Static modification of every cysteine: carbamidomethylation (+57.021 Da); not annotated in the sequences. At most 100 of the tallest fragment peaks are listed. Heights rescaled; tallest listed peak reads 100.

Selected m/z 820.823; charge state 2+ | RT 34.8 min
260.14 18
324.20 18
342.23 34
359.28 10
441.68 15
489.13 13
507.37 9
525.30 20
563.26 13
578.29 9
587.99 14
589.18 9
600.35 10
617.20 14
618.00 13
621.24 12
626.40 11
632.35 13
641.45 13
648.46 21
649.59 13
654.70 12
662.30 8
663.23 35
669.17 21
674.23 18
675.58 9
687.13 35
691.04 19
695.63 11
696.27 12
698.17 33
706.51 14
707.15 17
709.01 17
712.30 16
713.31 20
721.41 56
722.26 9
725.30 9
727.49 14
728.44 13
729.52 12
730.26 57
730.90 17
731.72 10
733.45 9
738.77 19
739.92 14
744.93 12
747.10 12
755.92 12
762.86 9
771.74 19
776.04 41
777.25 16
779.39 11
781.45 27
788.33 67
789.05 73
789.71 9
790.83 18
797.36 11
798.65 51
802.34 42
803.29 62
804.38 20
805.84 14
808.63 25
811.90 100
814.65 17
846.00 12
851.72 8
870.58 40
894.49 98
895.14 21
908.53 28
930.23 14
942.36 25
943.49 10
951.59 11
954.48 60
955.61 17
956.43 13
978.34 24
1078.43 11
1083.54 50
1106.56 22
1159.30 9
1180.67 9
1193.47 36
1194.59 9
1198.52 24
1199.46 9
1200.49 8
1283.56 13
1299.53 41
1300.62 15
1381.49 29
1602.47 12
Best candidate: CVGMSKYQEDTCY, 99%
Modified residues: only the fixed ones
Elemental formula: C67H101N17O25S3
Calculated mass: 1639.6317 Da
Matched intensity: 29%
Cleavages seen: 9 of 12
Taxon: Homo sapiens
Measured neutral mass: 1639.631 Da
Residues the ladder does not order: C1-V2, G3-M4, Y7-Q8
Interpreted peaks:
| m/z | ion |
|---|---|
| 342.23 | y2 |
| 687.13 | y5 |
| 978.34 | y7 |
| 1106.56 | y8 |
| 1193.47 | y9 |
| 1381.49 | y11 |
| 260.14 | b2 |
| 663.23 | b6 |
| 954.48 | b8 |
| 1083.54 | b9 |
| 1198.52 | b10 |
| 1299.53 | b11 |
| 730.26 | b12++ |
| 669.17 | y5-H2O |
| 811.90 | p-H2O++ |
| 955.61 | b8 13C |
| 1194.59 | y9 13C |
| 1199.46 | b10 13C |
| 1300.62 | b11 13C |

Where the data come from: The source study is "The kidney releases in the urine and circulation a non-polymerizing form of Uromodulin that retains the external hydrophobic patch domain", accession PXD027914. Sample source (organism): Homo sapiens. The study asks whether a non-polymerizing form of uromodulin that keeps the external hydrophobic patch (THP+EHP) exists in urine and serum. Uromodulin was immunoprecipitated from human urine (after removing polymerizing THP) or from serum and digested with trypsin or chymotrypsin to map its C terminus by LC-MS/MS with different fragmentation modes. Enzymatic digestion was performed using chymotrypsin. The technique used to fragment the peptides was CID. Low-resolution MS/MS; allow 0.5 m/z on fragment masses.